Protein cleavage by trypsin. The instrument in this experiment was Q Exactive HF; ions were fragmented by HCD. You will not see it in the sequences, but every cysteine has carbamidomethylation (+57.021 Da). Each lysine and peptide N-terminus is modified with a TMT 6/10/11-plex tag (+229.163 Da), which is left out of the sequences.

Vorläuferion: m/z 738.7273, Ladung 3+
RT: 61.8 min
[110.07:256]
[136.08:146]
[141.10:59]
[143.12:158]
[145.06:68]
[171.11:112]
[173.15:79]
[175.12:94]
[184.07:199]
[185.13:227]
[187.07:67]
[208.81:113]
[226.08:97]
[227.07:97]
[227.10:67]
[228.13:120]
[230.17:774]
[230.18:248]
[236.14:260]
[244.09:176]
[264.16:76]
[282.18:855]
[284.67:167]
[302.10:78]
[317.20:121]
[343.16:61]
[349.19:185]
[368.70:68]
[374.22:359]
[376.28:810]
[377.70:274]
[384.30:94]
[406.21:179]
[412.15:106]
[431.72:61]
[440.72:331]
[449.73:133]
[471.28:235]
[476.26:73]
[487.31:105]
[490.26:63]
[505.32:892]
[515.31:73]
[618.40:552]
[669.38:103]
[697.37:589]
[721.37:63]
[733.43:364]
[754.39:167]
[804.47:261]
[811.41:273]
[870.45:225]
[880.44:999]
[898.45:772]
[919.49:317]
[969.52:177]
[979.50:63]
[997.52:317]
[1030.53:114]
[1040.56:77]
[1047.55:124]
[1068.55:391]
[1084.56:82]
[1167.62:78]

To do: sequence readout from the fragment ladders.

Precursor at m/z 738.7273 and 3+, hence neutral mass 2213.160 Da.

Reading from the C-terminal end, the y series starts at water plus a proton (19.018):
y1 376.28: +357.26 = K(+229.16)
y2 505.32: +129.04 = E
y3 618.40: +113.08 = L/I
y4 733.43: +115.03 = D
y5 804.47: +71.04 = A
y6 919.49: +115.02 = D
y7 1047.55: +128.06 = Q
From the final y ion to the full peptide (MH+): 1166.62 = a gap (residues unknown)

b ladder as read from the N-terminus, with a proton (1.007) as the base:
b1 317.20: +316.19 = S with the terminal +229.16
b2 374.22: +57.02 = G
b3 471.28: +97.06 = P
b5 697.37: +226.09 = a gap consistent with E + P
b6 754.39: +57.02 = G
b7 811.41: +57.02 = G
b8 898.45: +87.04 = S
b9 997.52: +99.07 = V
b10 1068.55: +71.03 = A
b11 1167.62: +99.07 = V

What the steps support is SGP[226.09 Da]GGSVAVQDADLEK; they leave the rest open. L stands for leucine or isoleucine, which have the same mass.

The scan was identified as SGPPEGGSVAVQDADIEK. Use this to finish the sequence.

226.09 Da is PE, whose residues add up to 226.095.
Total: 2213.158 Da calculated, 2213.160 Da from the precursor.

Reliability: secure
Labelled peaks: int(VA-CO) = 143.12; int(GS) = 145.06; int(VA) = 171.11; int(EG) = 187.07; int(PE) = 227.10; int(VQ) = 228.13; whole tag = 230.17; int(QD) = 244.09; int(DAD) = 302.10; b1 = 317.20; int(VQD) = 343.16; b2 = 374.22; y1 = 376.28; b3 = 471.28; y2-H2O = 487.31; y2 = 505.32; y3 = 618.40; a5 = 669.38; b5 = 697.37; y4 = 733.43; b6 = 754.39; y5 = 804.47; b7 = 811.41; a8 = 870.45; b8-H2O = 880.44; b8 = 898.45; y6 = 919.49; a9 = 969.52; b9-H2O = 979.50; b9 = 997.52; y7-NH3 = 1030.53; a10 = 1040.56; y7 = 1047.55; b10 = 1068.55; b11 = 1167.62